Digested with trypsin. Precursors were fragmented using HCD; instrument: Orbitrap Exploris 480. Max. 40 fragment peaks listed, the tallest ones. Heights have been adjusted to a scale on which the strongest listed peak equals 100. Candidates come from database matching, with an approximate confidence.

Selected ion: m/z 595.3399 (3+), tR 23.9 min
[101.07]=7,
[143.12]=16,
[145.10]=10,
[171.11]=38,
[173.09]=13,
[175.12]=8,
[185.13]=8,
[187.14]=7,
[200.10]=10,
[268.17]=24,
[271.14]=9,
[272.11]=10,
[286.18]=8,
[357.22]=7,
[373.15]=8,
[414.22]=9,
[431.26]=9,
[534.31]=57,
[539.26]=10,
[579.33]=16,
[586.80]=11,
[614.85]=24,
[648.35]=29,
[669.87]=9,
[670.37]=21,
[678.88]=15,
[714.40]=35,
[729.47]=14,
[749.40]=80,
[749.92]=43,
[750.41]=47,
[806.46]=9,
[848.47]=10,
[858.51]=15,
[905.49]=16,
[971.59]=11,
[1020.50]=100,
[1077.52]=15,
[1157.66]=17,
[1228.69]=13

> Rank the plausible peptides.
ATIAAQAGEIEGLKGQVK
Probability correct: 99%
Other candidates: none found

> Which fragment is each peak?
  431.26 y4
  729.47 y7
  858.51 y8
  971.59 y9
  1157.66 y11
  579.33 y11(2+)
  1228.69 y12
  614.85 y12(2+)
  678.88 y13(2+)
  714.40 y14(2+)
  749.92 y15(2+)
  806.46 y16(2+)
  173.09 b2
  286.18 b3
  357.22 b4
  669.87 y13-H2O(2+)
  670.37 y13-NH3(2+)
  848.47 y17-NH3(2+)
  268.17 b3-H2O
  145.10 a2
  271.14 internal AAQ
  101.07 imm(Q)

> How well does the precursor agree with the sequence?
The m/z should be 595.3353 in theory, so the error is +7.8 ppm.